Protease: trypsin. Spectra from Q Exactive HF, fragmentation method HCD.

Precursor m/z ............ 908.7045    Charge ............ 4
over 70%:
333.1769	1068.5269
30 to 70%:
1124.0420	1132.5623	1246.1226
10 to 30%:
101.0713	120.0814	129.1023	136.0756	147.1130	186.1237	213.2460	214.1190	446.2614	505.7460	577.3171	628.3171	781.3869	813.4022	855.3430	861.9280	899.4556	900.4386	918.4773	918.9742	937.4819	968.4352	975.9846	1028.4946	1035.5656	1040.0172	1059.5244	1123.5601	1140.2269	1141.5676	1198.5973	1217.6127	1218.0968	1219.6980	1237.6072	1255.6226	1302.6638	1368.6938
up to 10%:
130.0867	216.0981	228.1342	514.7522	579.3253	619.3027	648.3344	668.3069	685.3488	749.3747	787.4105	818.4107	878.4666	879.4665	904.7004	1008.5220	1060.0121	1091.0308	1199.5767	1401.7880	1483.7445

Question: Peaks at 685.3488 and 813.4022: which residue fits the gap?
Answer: Between the peaks lies a gap of 128.0534, matching glutamine (Q), for which the residue mass is 128.0586.

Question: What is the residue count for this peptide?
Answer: 33 residues in total.

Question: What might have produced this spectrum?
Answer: NVERWQSQLGGLQGQDLSQVERDASSSVSTLEK
Chance of being right: 0.99
Alternatives: none found

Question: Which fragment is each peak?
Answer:
y(20)²⁺ 1068.5269
y(21)²⁺ 1132.5623
y(24)²⁺ 1246.1226
y(21)-NH3²⁺ 1124.0420
b(8) 1028.4946
a(2) 186.1237
b(11) 1255.6226
y(1) 147.1130
y(18)²⁺ 975.9846
b(6) 813.4022
b(7) 900.4386
b(9) 1141.5676
y(17)²⁺ isotope 918.9742
y(16)²⁺ 861.9280
b(11)²⁺ 628.3171
y(17)²⁺ 918.4773
y(9) 937.4819
y(23)²⁺ 1217.6127
b(2) 214.1190
y(11) 1123.5601
imm(Q) 101.0713
y(1)-H2O 129.1023
b(12) 1368.6938
y(19)²⁺ 1040.0172
y(20)-H2O²⁺ 1059.5244
b(10) 1198.5973
y(5) 577.3171
b(11)-H2O 1237.6072
b(8)-H2O²⁺ 505.7460
y(31)³⁺ 1140.2269
y(25)²⁺ 1302.6638
QS internal 216.0981
y(20)-NH3²⁺ 1060.0121
b(8)²⁺ 514.7522
QV internal 228.1342
y(10) 1008.5220
y(1)-NH3 130.0867
y(15)²⁺ 818.4107
b(5)-NH3 668.3069
b(11)-H2O²⁺ 619.3027
b(5) 685.3488